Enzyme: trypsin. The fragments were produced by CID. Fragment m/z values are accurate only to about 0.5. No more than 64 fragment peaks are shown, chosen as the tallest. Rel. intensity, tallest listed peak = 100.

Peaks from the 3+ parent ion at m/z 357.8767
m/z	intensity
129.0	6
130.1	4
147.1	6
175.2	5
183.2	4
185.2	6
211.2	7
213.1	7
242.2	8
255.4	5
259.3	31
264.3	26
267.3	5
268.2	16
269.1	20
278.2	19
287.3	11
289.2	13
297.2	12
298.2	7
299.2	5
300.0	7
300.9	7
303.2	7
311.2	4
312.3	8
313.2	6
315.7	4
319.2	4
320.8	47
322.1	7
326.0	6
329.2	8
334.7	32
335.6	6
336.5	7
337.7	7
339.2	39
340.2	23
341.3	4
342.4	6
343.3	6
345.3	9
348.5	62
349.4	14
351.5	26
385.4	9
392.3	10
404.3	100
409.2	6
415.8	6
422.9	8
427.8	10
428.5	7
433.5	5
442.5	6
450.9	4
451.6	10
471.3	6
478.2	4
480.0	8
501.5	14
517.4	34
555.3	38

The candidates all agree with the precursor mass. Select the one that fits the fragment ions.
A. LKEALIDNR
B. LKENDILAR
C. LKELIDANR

A
b and y ion matches: 15 for A, 6 for B and 8 for C.

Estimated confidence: 0.99
Identified fragments: {"404.3": "y3", "555.3": "b5", "517.4": "y4", "334.7": "b6++", "259.3": "y4++", "351.5": "y6++", "278.2": "b5++", "289.2": "y2", "392.3": "b7++", "242.2": "b2", "175.2": "y1"}